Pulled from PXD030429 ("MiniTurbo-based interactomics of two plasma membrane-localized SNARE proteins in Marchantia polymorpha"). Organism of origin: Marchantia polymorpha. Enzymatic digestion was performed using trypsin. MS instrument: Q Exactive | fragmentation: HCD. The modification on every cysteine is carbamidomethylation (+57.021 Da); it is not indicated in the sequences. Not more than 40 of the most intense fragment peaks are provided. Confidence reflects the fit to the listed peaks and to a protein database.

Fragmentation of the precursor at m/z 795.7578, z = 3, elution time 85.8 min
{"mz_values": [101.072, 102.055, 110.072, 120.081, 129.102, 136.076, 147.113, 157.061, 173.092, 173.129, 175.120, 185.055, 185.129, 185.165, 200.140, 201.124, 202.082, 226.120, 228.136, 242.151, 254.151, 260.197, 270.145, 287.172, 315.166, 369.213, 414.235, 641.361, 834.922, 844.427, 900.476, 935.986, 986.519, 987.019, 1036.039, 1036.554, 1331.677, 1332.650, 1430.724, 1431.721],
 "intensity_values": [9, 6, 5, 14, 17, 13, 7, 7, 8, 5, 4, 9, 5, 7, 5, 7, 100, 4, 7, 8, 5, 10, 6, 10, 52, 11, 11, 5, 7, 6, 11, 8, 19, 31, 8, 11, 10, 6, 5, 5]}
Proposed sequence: SNLVTALQQVDEEEDINKVLK
Reliability: 90%
Calculated mass: 2384.2435 Da; Share of listed intensity explained: 78%; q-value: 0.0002; Neutral mass: 2384.252 Da
Fragment annotation:
- 147.11: y1
- 260.20: y2
- 1331.68: y11
- 1430.72: y12
- 900.48: y15++
- 935.99: y16++
- 986.52: y17++
- 1036.04: y18++
- 202.08: b2
- 315.17: b3
- 414.24: b4
- 129.10: y1-H2O
- 834.92: y14-H2O++
- 185.06: b2-NH3
- 287.17: a3
- 173.09: int TA
- 173.13: int VT-CO
- 185.13: int AL
- 200.14: int NL-CO
- 201.12: int VT
- 228.14: int NL
- 242.15: int LQ
- 101.07: imm. Q
- 102.06: imm. E
- 987.02: y17++ 13C
- 1431.72: y12 13C